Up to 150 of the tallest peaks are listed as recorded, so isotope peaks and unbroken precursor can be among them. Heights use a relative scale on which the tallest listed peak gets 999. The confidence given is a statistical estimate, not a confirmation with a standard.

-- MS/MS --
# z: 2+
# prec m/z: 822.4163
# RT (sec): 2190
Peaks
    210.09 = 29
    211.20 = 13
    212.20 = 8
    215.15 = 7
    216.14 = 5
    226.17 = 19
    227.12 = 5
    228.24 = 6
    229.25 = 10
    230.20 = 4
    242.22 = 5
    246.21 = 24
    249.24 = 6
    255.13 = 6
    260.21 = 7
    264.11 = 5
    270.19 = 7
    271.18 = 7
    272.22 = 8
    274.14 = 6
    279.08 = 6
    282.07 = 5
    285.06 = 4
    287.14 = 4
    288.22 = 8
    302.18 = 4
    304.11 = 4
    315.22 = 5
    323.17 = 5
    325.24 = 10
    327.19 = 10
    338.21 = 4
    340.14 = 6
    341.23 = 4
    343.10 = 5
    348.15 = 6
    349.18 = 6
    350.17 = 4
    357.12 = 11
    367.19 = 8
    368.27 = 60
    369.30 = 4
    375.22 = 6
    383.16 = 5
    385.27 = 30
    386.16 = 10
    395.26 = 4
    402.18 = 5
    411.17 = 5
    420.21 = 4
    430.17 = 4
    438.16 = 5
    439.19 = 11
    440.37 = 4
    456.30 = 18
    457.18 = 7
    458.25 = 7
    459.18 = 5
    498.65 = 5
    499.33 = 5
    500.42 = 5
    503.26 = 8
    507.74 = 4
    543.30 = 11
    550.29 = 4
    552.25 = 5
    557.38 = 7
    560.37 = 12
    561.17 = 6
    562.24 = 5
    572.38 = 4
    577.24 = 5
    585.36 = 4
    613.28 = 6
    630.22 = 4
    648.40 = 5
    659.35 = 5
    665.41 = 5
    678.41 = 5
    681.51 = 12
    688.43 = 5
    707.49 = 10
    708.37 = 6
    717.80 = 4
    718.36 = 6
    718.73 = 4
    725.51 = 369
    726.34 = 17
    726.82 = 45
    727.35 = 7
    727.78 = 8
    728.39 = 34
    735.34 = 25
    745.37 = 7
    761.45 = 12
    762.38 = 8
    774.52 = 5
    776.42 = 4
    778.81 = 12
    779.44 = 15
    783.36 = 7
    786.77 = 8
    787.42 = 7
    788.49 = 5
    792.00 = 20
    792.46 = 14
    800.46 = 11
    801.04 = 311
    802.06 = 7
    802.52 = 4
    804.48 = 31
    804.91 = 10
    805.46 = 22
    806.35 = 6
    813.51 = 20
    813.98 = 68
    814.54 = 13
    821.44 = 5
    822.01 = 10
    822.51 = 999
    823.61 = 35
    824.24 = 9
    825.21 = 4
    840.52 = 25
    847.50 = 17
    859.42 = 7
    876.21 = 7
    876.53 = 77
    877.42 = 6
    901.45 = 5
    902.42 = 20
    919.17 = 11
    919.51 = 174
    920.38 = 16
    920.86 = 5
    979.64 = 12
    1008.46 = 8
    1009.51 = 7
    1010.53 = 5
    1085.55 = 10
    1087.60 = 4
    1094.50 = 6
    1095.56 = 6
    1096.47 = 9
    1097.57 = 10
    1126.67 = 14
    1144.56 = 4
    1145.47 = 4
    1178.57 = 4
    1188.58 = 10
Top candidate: unknown
Observed mass: 1642.818 Da

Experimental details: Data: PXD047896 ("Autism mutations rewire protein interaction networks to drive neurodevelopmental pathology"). The analysed material came from Homo sapiens. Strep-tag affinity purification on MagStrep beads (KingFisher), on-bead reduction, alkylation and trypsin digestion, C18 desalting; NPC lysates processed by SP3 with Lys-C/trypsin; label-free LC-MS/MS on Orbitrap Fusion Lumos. Sample conditions: method: Orbitrap Fusion Lumos, label-free. Proteins were proteolysed with trypsin. Which fragmentation method? HCD. MS2 resolution: low (0.5 m/z tolerance).